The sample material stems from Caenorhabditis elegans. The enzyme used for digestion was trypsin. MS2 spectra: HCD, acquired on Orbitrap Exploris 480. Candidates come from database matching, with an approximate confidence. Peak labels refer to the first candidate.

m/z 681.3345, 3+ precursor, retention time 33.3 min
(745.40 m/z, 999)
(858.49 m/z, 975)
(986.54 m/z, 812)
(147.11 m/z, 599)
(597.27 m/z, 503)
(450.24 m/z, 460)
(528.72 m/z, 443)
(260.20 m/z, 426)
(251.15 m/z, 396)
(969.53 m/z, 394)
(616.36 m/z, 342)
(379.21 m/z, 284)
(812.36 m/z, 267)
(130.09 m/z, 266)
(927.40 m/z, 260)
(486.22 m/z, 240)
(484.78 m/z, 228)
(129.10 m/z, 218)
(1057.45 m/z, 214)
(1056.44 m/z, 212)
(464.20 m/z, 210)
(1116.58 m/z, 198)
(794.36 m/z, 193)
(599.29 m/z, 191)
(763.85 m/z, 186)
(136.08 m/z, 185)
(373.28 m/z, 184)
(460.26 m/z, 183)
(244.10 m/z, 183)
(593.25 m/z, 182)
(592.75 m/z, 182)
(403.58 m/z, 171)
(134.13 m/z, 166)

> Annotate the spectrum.
y1 at 147.11, y2 at 260.20, y3 at 373.28, y5 at 616.36, y6 at 745.40, y7 at 858.49, y8 at 986.54, b2 at 251.15, b4 at 379.21, b5 at 450.24, b6 at 597.27, b8 at 812.36, b9 at 927.40, b9^2+ at 464.20, b10 at 1056.44, b10^2+ at 528.72, b11^2+ at 592.75, y1-H2O at 129.10, y1-NH3 at 130.09, y8-NH3 at 969.53, y8-H2O^2+ at 484.78, b8-H2O at 794.36, b11^2+ isotope at 593.25

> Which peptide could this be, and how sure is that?
LHGAAM(ox)TNDEQLENEIIK
Est. probability: 0.99
Competing matches: none

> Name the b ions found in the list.
b2, b4, b5, b6, b8, b9, b10 and b11.